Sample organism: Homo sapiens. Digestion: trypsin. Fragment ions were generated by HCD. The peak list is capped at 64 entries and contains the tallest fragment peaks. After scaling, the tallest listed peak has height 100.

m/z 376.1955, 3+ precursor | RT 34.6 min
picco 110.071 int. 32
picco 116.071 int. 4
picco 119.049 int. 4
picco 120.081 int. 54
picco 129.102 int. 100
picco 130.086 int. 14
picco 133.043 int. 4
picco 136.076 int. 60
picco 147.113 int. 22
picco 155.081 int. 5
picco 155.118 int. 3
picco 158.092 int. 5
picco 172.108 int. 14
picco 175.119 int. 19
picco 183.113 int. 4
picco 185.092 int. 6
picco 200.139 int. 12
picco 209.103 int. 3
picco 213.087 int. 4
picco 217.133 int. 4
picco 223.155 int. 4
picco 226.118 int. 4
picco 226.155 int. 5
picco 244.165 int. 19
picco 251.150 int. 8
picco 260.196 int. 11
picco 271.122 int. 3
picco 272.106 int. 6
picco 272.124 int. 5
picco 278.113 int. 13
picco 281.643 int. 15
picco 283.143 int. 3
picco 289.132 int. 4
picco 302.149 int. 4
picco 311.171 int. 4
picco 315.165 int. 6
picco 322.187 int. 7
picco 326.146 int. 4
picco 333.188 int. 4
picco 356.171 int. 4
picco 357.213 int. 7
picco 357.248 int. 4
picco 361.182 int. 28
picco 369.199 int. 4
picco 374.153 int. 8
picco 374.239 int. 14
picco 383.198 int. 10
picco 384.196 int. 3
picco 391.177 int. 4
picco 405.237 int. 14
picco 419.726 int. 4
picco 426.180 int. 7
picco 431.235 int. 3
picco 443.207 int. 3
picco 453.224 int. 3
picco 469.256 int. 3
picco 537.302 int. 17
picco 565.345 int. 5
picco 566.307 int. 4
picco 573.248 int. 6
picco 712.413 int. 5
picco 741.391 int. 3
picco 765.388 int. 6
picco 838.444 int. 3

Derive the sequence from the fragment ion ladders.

The neutral mass is 1125.565 Da for the 3+ precursor at m/z 376.1955.

y fragments, read from the C-terminus, starting with one water and one proton (19.018):
y1 147.113: +128.095 = K
y2 260.196: +113.083 = L/I
y3 374.239: +114.043 = N
y4 537.302: +163.063 = Y
y6 741.391: +204.089 = a gap that may be F + G (this step gives no order)
y7 838.444: +97.053 = P
Last y ion to whole peptide (MH+): 288.13 = a gap that may be C(+57.02) + K (this step gives no order)

b ions: N-terminus first, starting mass one proton (1.007):
b2 289.132: +288.125 = a gap that may be C(+57.02) + K (this step gives no order)
b4 443.207: +154.075 = a gap that may be G + P (this step gives no order)

Given the precursor mass, the b ion at 443.207 and the y ion at 741.391 break bonds that are 57.02 apart: G
Given the precursor mass, the b ion at 443.207 and the y ion at 537.302 break bonds that are 147.07 apart: F

Together the steps give [288.125]PGFYNLK, with each open stretch written as its mass. L is written for L/I.

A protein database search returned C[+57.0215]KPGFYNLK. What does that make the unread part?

- C[+57.0215]K: calculated 288.126, observed 288.125
Peptide mass: 1125.564 Da (calculated).

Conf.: high, 99%
Explained peaks:
- 120.08: immonium F
- 129.10: y1-18
- 130.09: y1-17
- 133.04: a1
- 136.08: immonium Y
- 147.11: y1
- 260.20: y2
- 271.12: b2-18
- 272.11: b2-17
- 289.13: b2
- 302.15: PGF internal
- 357.21: y3-17
- 374.24: y3
- 419.73: y7^2
- 426.18: b4-17
- 443.21: b4
- 537.30: y4
- 573.25: b5-17
- 741.39: y6
- 838.44: y7